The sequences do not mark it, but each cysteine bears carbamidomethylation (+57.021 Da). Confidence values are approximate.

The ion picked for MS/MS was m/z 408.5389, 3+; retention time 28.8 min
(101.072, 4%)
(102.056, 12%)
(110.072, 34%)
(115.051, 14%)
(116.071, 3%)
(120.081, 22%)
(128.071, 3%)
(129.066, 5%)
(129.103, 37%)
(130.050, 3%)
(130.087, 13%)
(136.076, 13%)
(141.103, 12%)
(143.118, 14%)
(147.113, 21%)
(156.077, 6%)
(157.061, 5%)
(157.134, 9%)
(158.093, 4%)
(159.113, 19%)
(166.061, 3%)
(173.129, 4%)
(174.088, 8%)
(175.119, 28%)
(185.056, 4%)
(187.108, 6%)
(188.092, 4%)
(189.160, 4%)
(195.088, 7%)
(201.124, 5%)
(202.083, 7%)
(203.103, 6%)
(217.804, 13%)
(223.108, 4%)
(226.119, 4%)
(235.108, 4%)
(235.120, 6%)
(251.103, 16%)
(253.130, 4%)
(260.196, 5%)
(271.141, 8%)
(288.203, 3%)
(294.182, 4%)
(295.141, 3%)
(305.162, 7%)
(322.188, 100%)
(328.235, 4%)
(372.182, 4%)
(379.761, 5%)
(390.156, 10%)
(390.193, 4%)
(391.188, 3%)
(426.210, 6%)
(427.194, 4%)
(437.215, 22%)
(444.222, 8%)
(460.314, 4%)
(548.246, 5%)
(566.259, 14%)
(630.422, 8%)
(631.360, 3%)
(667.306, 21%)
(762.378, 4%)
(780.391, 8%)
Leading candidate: NSK[+114.0429]ITEDFR (0.99)
Calculated monoisotopic mass: 1222.5942 Da
Bond coverage: 7 of 8
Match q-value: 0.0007
Order not shown by the fragments: N1-S2
Assignments: 102.056 [imm. E]; 120.081 [imm. F]; 158.093 [y1-NH3]; 174.088 [a2]; 175.119 [y1]; 185.056 [b2-NH3]; 202.083 [b2]; 305.162 [y2-NH3]; 322.188 [y2]; 426.210 [b3-H2O]; 427.194 [b3-NH3]; 437.215 [y3]; 444.222 [b3]; 548.246 [y4-H2O]; 566.259 [y4]; 667.306 [y5]; 762.378 [y6-H2O]; 780.391 [y6]

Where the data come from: The sample was prepared from Homo sapiens. The sample: strain: U2OS; material: cells; treatment: MG132 (proteasome inhibitor); dose: 10 µM; time: 4 h; medium: DMEM with 10% fetal bovine serum; extract: diGly (K-ε-GG) antibody enrichment; fraction: pool P2. Digested with trypsin. Acquisition: HCD on Q Exactive.